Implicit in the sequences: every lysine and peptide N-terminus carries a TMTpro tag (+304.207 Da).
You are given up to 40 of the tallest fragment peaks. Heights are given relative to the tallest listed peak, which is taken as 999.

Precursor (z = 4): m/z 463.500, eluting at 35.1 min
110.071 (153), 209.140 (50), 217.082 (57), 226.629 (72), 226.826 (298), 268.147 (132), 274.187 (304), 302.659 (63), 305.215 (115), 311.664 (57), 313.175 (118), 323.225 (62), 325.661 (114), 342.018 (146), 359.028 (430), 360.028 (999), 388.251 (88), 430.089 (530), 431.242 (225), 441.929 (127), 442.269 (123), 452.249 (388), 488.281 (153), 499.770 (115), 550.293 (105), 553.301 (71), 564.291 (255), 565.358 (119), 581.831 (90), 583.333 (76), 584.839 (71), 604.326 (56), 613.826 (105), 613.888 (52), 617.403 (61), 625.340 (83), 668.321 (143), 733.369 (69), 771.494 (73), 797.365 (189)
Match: RVGEDHEVHVDVR (99%)
Molecular formula: C72[13C]7H128N24[15N]2O25
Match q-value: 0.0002
Precursor neutral mass: 1849.971 Da
Stretches of unproven order: R1-G3, E4-D5, V10-D11, V12-R13
Matched peaks:
274.187 y2+ +VR
488.281 y4+ +VD
625.340 y5+ +H
313.175 y5++
617.403 b3+ +RVG
431.242 b5++ +ED
499.770 b6++ +H
564.291 b7++ +E
613.826 b8++ +V
110.071 immonium H
305.215 whole tag

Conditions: The proteins had been digested by trypsin. Spectra from Orbitrap Fusion Lumos.